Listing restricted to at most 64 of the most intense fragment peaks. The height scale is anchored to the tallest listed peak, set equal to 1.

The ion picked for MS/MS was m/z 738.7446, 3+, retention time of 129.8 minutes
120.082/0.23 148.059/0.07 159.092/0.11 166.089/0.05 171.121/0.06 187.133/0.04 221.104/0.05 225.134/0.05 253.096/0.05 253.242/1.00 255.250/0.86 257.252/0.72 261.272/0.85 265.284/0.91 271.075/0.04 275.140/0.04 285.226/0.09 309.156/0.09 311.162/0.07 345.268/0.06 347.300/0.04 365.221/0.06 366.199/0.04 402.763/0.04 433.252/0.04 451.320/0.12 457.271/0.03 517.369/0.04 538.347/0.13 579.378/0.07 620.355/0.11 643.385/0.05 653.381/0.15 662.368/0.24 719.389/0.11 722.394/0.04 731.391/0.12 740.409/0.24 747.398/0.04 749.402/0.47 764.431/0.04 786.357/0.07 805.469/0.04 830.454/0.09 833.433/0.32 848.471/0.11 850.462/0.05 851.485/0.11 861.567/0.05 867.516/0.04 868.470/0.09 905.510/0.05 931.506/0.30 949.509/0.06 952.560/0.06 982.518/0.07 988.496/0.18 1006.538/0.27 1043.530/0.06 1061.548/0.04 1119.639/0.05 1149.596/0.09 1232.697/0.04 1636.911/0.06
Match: [TMTpro]-ELDSVTGLLNQSDSK[TMTpro] (99%)
PTMs: a TMTpro tag on the N-terminus and a TMTpro tag on K15
Calculated mass: 2213.2036 Da
Precursor error: +3.8 ppm
Intensity explained: 27%
Bond coverage: 12 of 14
Precursor neutral mass: 2213.212 Da
Cleavage: one end was not made by the enzyme
Residues the ladder does not order: E1-D3
What each peak is:
* 451.320 = y1
* 538.347 = y2
* 653.381 = y3
* 740.409 = y4
* 868.470 = y5
* 982.518 = y6
* 662.368 = b3
* 749.402 = b4
* 848.471 = b5
* 949.509 = b6
* 1006.538 = b7
* 1119.639 = b8
* 1232.697 = b9
* 722.394 = y4-18
* 850.462 = y5-18
* 731.391 = b4-18
* 830.454 = b5-18
* 931.506 = b6-18

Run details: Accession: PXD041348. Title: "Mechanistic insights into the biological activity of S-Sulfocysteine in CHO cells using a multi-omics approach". The biological material was derived from Cricetulus griseus. Sample conditions: run type: fraction series; strain: CHO-K1 GS; material: cells; extract: tryptic peptides, high pH reversed-phase fraction; fraction: fraction 2. Protease for the digest: trypsin. MS instrument: timsTOF Pro.